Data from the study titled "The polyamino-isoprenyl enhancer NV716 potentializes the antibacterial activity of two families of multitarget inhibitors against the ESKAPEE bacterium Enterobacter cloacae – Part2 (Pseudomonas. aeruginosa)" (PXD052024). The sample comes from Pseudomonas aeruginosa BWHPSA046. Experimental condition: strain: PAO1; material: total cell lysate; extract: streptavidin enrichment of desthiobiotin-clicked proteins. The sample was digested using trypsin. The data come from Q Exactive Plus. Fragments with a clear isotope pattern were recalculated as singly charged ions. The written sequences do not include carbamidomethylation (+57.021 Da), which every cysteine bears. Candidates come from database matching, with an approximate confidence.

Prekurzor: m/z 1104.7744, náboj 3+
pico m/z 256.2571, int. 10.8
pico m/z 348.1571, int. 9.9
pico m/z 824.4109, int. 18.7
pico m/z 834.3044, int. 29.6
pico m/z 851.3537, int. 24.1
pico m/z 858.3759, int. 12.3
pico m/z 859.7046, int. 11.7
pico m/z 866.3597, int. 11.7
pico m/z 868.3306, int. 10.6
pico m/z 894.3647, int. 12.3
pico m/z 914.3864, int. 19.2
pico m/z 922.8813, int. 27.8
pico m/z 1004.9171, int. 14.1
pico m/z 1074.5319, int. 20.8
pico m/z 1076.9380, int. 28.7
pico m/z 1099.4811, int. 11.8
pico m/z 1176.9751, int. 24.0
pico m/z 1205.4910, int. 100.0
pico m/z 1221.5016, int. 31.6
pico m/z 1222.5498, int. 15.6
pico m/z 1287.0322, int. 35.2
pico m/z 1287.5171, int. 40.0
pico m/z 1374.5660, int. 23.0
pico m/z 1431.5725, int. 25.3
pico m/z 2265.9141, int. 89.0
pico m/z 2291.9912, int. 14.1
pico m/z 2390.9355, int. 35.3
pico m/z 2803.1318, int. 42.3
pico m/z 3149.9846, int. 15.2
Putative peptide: GSYGSGGSSYGSGGGSYGSGGGGGGHGSYGSGSSSGGYR, 60%; or other, 40%
Labelled peaks:
y10: 914.3864
y13 +GSY: 1221.5016
y21²⁺: 894.3647
y22²⁺ +G: 922.8813
y27: 2265.9141
y28²⁺ +S: 1176.9751
y29²⁺ +G: 1205.4910
y30²⁺ +Y: 1287.0322
y7-H2O²⁺: 348.1571